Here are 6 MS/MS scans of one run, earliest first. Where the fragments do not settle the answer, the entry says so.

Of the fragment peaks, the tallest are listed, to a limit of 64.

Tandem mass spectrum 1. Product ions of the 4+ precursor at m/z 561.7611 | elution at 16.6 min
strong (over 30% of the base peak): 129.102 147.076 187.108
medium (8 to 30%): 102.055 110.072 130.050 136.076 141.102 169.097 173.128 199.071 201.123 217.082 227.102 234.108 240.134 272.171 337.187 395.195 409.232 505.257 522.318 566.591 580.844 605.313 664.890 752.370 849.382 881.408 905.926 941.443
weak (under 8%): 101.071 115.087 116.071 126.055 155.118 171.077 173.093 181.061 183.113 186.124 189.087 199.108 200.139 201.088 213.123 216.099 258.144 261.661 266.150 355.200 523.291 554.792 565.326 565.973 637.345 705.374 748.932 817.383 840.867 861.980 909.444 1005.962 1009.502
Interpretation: KVQHEM[Oxidation]EEAQERADIAESQ (0.90)
Chemical formula: C90H146N28O37S
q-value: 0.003
Marked peaks: 101.071 immonium Q | 102.055 immonium E | 110.072 immonium H | 130.050 y1-NH3 | 147.076 y1 | 216.099 y2-H2O | 217.082 y2-NH3 | 234.108 y2 | 566.591 b14^3+ | 705.374 b6-CH4SO | 840.867 b14-NH3^2+ | 849.382 b14^2+ | 905.926 b15^2+ | 941.443 b16^2+ | 1005.962 b17^2+

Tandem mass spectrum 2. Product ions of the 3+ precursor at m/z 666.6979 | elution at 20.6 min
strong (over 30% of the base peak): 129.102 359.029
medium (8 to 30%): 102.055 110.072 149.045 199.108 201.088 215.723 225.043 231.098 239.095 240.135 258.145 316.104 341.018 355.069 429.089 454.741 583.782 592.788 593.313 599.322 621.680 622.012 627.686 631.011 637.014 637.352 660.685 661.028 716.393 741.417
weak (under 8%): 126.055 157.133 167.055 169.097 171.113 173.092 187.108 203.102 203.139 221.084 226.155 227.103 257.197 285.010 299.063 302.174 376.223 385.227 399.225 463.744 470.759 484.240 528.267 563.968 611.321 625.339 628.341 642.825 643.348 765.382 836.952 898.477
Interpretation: EFKRHVEEEVKAKNALA (0.90)
Chemical formula: C88H144N26O27
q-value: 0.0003
Marked peaks: 102.055 a1 | 110.072 immonium H | 203.139 y2 | 399.225 b6^2+ | 454.741 b7-H2O^2+ | 463.744 b7^2+ | 528.267 b8^2+ | 583.782 b9-H2O^2+ | 592.788 b9^2+ | 661.028 p-NH3^3+ | 898.477 b15^2+

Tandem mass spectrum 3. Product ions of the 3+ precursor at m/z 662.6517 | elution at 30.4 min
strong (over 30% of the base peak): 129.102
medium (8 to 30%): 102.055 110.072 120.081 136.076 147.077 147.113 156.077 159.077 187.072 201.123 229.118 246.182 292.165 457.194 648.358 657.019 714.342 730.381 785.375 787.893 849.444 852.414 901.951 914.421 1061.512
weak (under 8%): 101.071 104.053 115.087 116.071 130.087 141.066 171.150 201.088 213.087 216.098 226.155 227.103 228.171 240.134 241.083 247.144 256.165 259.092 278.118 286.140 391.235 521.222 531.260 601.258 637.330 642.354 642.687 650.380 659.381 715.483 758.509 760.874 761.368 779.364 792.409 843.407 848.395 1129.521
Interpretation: YKVEEEFPDLSKHNNH (0.90)
Chemical formula: C88H128N24O29
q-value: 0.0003
From protein: creatine kinase (C7ASM1)
Location: 14-29
Marked peaks: 102.055 immonium E | 110.072 immonium H | 120.081 immonium F | 136.076 immonium Y | 156.077 y1 | 292.165 b2 | 391.235 b3 | 521.222 y4 | 531.260 y9^2+ | 1061.512 y9

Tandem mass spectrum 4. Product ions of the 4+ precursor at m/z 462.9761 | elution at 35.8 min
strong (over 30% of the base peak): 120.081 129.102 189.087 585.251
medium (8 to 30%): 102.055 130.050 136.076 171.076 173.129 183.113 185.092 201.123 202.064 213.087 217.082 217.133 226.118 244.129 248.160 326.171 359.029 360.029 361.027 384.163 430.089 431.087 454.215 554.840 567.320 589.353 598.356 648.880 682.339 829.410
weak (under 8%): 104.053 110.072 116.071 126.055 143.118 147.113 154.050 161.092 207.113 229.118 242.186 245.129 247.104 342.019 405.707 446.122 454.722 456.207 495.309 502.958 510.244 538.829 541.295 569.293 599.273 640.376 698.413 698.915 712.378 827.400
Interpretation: YKVEEEFPDLSKHNN (0.90)
Chemical formula: C82H121N21O28
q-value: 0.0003
From protein: creatine kinase (C7ASM1)
Location: 14-28
Marked peaks: 102.055 immonium E | 110.072 immonium H | 120.081 immonium F | 136.076 immonium Y | 247.104 y2 | 384.163 y3 | 454.215 b7-H2O^2+ | 712.378 y6 | 827.400 y7

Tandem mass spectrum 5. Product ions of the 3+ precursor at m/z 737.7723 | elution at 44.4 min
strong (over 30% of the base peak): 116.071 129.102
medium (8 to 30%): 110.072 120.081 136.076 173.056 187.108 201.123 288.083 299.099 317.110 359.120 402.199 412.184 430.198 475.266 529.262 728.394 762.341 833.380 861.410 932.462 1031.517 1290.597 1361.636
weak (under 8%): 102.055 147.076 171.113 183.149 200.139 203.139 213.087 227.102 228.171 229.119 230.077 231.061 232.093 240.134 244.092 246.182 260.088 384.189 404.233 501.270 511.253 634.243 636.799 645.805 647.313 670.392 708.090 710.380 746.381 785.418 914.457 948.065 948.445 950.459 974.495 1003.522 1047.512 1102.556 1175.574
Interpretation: KVGKADKEIEDLKIKVVDLA (0.60)
Marked peaks: 102.055 immonium E | 203.139 y2 | 228.171 b2

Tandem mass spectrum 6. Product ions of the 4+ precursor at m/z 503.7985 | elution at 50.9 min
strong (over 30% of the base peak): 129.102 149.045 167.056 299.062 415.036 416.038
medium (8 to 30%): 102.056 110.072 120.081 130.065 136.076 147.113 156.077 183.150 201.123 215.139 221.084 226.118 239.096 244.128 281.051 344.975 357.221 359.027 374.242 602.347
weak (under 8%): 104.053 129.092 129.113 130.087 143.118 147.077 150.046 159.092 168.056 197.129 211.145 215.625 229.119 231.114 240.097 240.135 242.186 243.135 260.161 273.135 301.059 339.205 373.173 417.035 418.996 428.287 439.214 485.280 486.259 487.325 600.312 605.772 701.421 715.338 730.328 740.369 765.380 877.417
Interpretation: DKEIEDLKIKVVDLAGVK (0.90)
Chemical formula: C90H158N22O29
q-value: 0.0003
From protein: Troponin I (B9VJM2)
Location: 86-103
Marked peaks: 102.056 immonium E | 129.102 y1-H2O | 130.087 y1-NH3 | 147.113 y1 | 226.118 b2-H2O | 244.128 b2 | 373.173 b3 | 374.242 y4 | 428.287 y12^3+ | 486.259 b4 | 487.325 y5 | 602.347 y6 | 701.421 y7 | 730.328 b6

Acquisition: The sample originates from Siniperca chuatsi. Fish homogenised in 0.01 M HCl, ethanol precipitation of protein, desalting, lyophilisation, Oasis HLB and MCX cleanup; Easy-nLC 1200 C18 90 min gradient, Q Exactive HF-X positive mode, m/z 350-1500, data-dependent top-20 MS/MS. The sample: material: fermented fish (Chouguiyu); treatment: spontaneous fermentation; time: 8 days fermentation; extract: peptide extract (0.01 M HCl, ethanol deproteinised). These peptides were analyzed without prior protease digestion. The technique used to fragment the peptides was HCD.